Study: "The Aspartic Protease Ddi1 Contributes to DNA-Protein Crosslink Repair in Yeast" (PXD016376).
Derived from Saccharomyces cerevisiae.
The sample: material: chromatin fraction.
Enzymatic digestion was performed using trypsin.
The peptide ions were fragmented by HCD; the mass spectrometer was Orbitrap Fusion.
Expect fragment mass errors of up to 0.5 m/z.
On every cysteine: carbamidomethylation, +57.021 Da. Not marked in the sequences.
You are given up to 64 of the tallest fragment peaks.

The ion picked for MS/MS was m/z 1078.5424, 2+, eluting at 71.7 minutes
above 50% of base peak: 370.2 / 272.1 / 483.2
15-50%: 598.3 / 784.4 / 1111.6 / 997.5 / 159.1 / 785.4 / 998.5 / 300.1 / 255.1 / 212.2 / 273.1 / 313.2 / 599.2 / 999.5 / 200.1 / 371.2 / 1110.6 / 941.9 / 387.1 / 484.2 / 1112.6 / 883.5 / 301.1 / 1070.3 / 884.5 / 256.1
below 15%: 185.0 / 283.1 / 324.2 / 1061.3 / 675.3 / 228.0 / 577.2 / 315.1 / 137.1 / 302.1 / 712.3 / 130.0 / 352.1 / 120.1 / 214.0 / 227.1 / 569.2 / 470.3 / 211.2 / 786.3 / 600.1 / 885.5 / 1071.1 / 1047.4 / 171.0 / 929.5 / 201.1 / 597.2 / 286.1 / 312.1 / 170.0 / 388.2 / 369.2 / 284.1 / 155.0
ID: WLSTGSEDGIINVWDIGTGK[Label:13C(6)15N(2)]
Conf.: confident
Modified residues: a heavy SILAC label on K20 | Mass error: +1.2 ppm | Bond coverage: 12 of 19 | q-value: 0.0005 | Taxon: Saccharomyces cerevisiae | Precursor neutral mass: 2155.070 Da
Fragment assignments:
155.0 → y1
212.2 → y2
313.2 → y3
370.2 → y4
483.2 → y5
598.3 → y6
784.4 → y7
883.5 → y8
997.5 → y9
1110.6 → y10
300.1 → b2
387.1 → b3
137.1 → y1-18
352.1 → y4-18
369.2 → b3-18
470.3 → b4-18
272.1 → a2
371.2 → y4 M+1
484.2 → y5 M+1
599.2 → y6 M+1